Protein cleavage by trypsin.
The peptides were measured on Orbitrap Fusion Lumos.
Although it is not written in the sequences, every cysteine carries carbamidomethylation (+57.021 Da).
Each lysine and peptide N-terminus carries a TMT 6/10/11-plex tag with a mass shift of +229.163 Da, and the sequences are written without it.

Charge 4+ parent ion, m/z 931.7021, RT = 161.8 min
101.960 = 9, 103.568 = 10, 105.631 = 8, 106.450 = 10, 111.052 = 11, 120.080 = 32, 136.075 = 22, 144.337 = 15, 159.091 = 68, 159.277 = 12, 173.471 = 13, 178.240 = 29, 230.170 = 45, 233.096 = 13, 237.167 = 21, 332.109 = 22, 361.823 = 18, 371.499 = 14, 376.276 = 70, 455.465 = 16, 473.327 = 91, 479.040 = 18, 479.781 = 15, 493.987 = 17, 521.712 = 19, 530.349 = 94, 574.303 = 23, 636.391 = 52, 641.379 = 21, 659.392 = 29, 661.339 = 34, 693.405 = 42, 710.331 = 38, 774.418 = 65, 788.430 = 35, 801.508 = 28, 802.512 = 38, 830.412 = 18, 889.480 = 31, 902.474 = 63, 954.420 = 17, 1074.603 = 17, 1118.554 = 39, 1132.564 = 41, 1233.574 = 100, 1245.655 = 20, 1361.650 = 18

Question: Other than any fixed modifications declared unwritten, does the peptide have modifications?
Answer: No.

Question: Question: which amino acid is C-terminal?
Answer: Lysine (K).

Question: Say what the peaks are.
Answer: 376.28 (y1 +K) | 473.33 (y2 +P) | 237.17 (y2^2) | 530.35 (y3 +G) | 659.39 (y4 +E) | 788.43 (y5 +E) | 889.48 (y6 +T) | 1132.56 (y8 +NE) | 1245.66 (y9 +I) | 574.30 (b4) | 661.34 (b5 +S) | 774.42 (b6 +L) | 902.47 (b7 +Q) | 1118.55 (b9 +SE) | 1233.57 (b10 +D) | 641.38 (y4-H2O) | 332.11 (internal-SED) | 159.09 (imm. W) | 230.17 (cleaved tag)

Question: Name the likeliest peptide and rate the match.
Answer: ATDGSLQSEDWALNMEICDIINETEEGPK
Confidence in the match: secure

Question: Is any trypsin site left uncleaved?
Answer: Missed cleavages: none.